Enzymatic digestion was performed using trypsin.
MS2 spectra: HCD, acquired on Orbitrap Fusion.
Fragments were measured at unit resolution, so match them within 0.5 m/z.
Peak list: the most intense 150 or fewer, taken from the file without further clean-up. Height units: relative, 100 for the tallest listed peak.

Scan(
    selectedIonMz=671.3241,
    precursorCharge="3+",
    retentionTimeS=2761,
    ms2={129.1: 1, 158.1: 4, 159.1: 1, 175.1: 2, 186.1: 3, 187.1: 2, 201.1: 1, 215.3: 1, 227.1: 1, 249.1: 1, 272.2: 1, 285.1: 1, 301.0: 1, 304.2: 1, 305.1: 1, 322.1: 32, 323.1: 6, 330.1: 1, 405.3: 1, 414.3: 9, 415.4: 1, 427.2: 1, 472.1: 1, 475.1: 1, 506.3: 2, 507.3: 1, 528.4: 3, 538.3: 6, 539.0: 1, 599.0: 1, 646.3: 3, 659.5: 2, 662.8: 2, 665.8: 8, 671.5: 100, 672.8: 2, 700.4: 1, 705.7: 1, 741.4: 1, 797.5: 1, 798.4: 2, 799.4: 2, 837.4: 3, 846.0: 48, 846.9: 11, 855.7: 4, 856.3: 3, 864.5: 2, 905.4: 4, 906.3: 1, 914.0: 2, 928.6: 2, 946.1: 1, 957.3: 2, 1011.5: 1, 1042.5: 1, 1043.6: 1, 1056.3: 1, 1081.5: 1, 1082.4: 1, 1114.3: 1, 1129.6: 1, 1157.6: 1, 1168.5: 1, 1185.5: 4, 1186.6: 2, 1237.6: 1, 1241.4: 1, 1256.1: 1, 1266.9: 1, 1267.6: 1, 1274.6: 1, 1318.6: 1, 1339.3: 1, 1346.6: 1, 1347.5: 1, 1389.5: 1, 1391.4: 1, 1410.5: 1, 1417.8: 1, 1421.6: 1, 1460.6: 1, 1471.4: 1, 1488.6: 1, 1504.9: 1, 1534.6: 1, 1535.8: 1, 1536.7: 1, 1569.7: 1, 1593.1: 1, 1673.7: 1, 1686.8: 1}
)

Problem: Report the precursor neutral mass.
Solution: It comes to 2010.950 Da, via (m/z − 1.00728) × 3.

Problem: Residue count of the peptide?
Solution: Residues: 17.

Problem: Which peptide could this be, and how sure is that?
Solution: NAVDNASREVESRFDFR
Probability correct: 0.99
Next best: nothing close

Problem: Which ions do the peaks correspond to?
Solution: 175.1 y1, 186.1 b2, 285.1 b3, 322.1 y2, 414.3 y6++, 528.4 y8++, 538.3 y13+++, 846.0 b15++, 864.5 y14++, 914.0 y15++, 957.3 b9, 1185.5 b11, 1186.6 b11 13C

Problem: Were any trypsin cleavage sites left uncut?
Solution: The sequence shows 2: after R8 and R13.